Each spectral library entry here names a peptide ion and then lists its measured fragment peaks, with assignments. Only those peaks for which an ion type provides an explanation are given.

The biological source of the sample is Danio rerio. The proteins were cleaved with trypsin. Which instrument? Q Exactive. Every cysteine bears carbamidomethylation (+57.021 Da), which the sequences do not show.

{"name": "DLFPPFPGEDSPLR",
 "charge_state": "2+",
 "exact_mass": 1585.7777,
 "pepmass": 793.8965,
 "ions": [[120.081, 0.48, "immonium F"], [175.119, 0.14, "y1"], [183.149, 0.10, "PL-CO internal"], [185.092, 0.04, "SP internal"], [195.113, 0.07, "PP internal"], [201.123, 0.22, "a2"], [211.144, 0.09, "PL internal"], [217.133, 0.11, "FP-CO internal"], [229.118, 0.15, "b2"], [245.128, 0.06, "FP internal"], [261.159, 0.04, "LF internal"], [342.179, 0.10, "FPP internal"], [358.174, 0.03, "b3-H2O"], [376.186, 0.04, "b3"], [435.717, 0.12, "y8^2"], [472.288, 0.17, "y4"], [509.254, 0.05, "y9^2"], [557.781, 0.04, "y10^2"], [606.306, 1.00, "y11^2"], [870.429, 0.41, "y8"], [1017.487, 0.08, "y9"], [1114.550, 0.29, "y10"], [1211.605, 0.26, "y11"]]}
Probability correct: 99%

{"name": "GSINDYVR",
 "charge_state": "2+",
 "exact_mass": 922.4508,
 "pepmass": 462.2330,
 "ions": [[72.081, 0.20, "immonium V"], [86.097, 1.00, "immonium L/I"], [117.066, 0.03, "a2"], [136.076, 0.62, "immonium Y"], [145.060, 0.04, "b2"], [173.128, 0.08, "SI-CO internal"], [175.119, 0.12, "y1"], [201.123, 0.03, "SI internal"], [228.134, 0.02, "IN internal"], [240.134, 0.06, "b3-H2O"], [274.187, 0.03, "y2"], [437.251, 0.12, "y3"], [552.277, 0.09, "y4"], [649.292, 0.04, "y5-NH3"], [666.319, 0.26, "y5"], [761.388, 0.05, "y6-H2O"], [779.405, 0.03, "y6"]]}
Probability correct: 99%

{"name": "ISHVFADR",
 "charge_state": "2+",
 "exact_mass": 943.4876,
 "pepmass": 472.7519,
 "ions": [[72.081, 0.27, "immonium V"], [86.097, 1.00, "immonium L/I"], [110.071, 0.35, "immonium H"], [120.081, 0.30, "immonium F"], [158.092, 0.04, "y1-NH3"], [173.128, 0.10, "a2"], [175.119, 0.34, "y1"], [201.123, 0.08, "b2"], [209.140, 0.10, "HV-CO internal"], [225.098, 0.14, "SH internal"], [237.135, 0.07, "HV internal"], [320.170, 0.07, "b3-H2O"], [324.166, 0.05, "SHV internal"], [338.182, 0.10, "b3"], [361.183, 0.05, "y3"], [372.692, 0.26, "y6^2"], [407.204, 0.04, "y7-H2O^2"], [416.208, 0.13, "y7^2"], [508.250, 0.34, "y4"], [607.318, 0.31, "y5"], [744.379, 0.05, "y6"]]}
Probability correct: 99%